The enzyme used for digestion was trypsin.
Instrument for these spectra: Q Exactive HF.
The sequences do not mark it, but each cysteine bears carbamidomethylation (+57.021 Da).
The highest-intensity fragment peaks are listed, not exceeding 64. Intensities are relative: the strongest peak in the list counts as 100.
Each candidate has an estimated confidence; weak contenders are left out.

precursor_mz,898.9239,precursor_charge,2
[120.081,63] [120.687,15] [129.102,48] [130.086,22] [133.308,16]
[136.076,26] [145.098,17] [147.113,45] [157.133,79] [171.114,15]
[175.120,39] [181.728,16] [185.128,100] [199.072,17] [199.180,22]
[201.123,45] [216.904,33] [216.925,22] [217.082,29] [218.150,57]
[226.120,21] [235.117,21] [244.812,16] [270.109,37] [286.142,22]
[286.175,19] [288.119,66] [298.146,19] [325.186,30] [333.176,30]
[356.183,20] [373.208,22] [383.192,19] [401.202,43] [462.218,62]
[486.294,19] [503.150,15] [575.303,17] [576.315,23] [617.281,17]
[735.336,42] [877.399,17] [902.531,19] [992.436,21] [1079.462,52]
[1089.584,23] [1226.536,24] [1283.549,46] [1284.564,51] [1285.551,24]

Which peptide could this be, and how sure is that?
IATDLGFSEQCIEDAK
Estimated confidence: 99%
Not ruled out: none

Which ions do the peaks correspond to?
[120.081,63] [immonium F] [120.687,15] [unknown] [129.102,48] [y1-18] [130.086,22] [y1-17] [133.308,16] [unknown]
[136.076,26] [unknown] [145.098,17] [unknown] [147.113,45] [y1] [157.133,79] [a2] [171.114,15] [internal LG]
[175.120,39] [unknown] [181.728,16] [unknown] [185.128,100] [b2] [199.072,17] [internal TD-18] [199.180,22] [unknown]
[201.123,45] [y2-17] [216.904,33] [unknown] [216.925,22] [unknown] [217.082,29] [internal TD] [218.150,57] [y2]
[226.120,21] [unknown] [235.117,21] [unknown] [244.812,16] [unknown] [270.109,37] [internal ATD-18] [286.142,22] [unknown]
[286.175,19] [b3] [288.119,66] [internal ATD] [298.146,19] [unknown] [325.186,30] [unknown] [333.176,30] [y3]
[356.183,20] [unknown] [373.208,22] [a4] [383.192,19] [b4-18] [401.202,43] [b4] [462.218,62] [y4]
[486.294,19] [unknown] [503.150,15] [unknown] [575.303,17] [y5] [576.315,23] [unknown] [617.281,17] [unknown]
[735.336,42] [y6] [877.399,17] [unknown] [902.531,19] [unknown] [992.436,21] [y8] [1079.462,52] [y9]
[1089.584,23] [unknown] [1226.536,24] [y10] [1283.549,46] [y11] [1284.564,51] [unknown] [1285.551,24] [unknown]

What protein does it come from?
Succinate--CoA ligase [ADP-forming] subunit beta, mitochondrial (TCA9, A0A229W2K6), residues 203 to 218.

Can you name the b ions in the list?
b2, b3 and b4.

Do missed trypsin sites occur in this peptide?
No site was missed.

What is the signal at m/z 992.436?
The ion y8 gives the peak at m/z 992.436; it corresponds to the last 8 residues (EQCIEDAK), charge 1+.